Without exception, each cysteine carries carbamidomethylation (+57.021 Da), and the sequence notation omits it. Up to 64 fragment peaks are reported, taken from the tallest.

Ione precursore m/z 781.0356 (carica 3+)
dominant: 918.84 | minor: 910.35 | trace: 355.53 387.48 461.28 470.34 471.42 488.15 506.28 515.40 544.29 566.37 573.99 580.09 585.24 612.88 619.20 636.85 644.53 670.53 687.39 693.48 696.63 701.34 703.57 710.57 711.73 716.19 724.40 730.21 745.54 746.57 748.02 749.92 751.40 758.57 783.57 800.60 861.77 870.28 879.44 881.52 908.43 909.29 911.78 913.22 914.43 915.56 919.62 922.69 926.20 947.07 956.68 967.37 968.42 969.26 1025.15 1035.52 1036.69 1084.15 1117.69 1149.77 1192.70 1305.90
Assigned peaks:
y5	644.53
y8	1036.69
y11^2+	696.63
y14^2+	870.28
y15^2+	918.84
y16^2+	969.26
b5	506.28
y15-NH3^2+	910.35
Interpretation: SSTETPPSYNQLN(+0.98)YNENLLR (65%) / SSTETPPSYNQLNYN(+0.98)ENLLR (20%) / SSTETPPSYN(+0.98)QLNYNENLLR (5%)
The peaks do not settle the modification site.
Source protein: Period circadian protein (per, P07663)
Residues: 606-625
Measured neutral mass: 2340.085 Da

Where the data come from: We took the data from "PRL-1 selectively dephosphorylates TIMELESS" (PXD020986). The sample is from Drosophila melanogaster. tagged TIM or PER with kinases, plus PRL-1 or PRL-1 dsRNA. S2 cells transfected with kinases, tagged TIM/PER and PRL-1 or PRL-1 dsRNA; copper induction, MG132 and cycloheximide; immunoprecipitation, SDS-PAGE band excision, in-gel digestion; LTQ Orbitrap Elite phosphosite identification (Proteome Discoverer msf results). The sample: strain: S2; material: cells, immunoprecipitated gel band. The sample was digested using trypsin. The mass spectrometer used was LTQ Orbitrap Elite, with CID as the fragmentation method. Low-resolution MS/MS; allow 0.5 m/z on fragment masses.